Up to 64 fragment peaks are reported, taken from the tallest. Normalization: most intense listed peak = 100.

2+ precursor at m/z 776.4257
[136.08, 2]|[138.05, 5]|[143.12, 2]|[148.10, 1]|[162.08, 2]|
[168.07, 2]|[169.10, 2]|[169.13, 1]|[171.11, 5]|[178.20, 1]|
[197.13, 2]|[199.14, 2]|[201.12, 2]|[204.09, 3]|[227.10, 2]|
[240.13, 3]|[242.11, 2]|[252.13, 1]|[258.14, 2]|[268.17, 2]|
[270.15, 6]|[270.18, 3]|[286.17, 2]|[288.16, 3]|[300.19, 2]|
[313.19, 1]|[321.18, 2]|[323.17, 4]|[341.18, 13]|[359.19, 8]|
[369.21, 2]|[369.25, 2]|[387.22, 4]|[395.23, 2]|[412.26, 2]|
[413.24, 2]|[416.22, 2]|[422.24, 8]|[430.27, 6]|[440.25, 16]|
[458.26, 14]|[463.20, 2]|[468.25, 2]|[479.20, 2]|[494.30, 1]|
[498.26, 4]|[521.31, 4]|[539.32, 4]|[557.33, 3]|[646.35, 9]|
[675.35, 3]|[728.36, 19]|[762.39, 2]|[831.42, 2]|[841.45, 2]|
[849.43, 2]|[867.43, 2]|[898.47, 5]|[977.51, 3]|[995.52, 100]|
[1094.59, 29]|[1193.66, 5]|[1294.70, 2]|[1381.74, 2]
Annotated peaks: 321.18 is y3+ +SSK, 468.25 is y4+ +F, 728.36 is y6+ +PY, 841.45 is y7+ +L, 898.47 is y8+ +G, 995.52 is y9+ +P, 498.26 is y9++, 1094.59 is y10+ +V, 1193.66 is y11+ +V, 1294.70 is y12+ +T, 1381.74 is y13+ +S, 171.11 is b2+ +VA, 258.14 is b3+ +S, 359.19 is b4+ +T, 458.26 is b5+ +V, 557.33 is b6+ +V, 977.51 is y9-H2O+, 240.13 is b3-H2O+, 341.18 is b4-H2O+, 440.25 is b5-H2O+, 539.32 is b6-H2O+, 143.12 is a2+, 430.27 is a5+, 169.13 is internal VP-CO, 197.13 is internal VP, 199.14 is internal VV, 201.12 is internal TV, 268.17 is internal PGL, 270.15 is internal STV-H2O, 288.16 is internal STV, 300.19 is internal TVV, 387.22 is internal STVV, 675.35 is internal PGLPYF, 136.08 is Imm-Y
Ranked matches: {"VASTVVPGLPYFSSK": 0.99}
PTMs: none; Formula: C73H114N16O21; Share of listed intensity explained: 79%; Cleavages seen: 10 of 14; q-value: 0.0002; Species: Physcomitrium patens; Neutral mass: 1550.837 Da; Residues the ladder does not order: V1-A2, P10-Y11, S13-K15

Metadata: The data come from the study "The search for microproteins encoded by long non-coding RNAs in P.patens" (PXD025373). Species of origin: Physcomitrium patens. Experimental condition: material: gametophore; extract: endogenous peptides. The samples were not digested with a protease. The peptide ions were fragmented by HCD; the mass spectrometer was Q Exactive HF.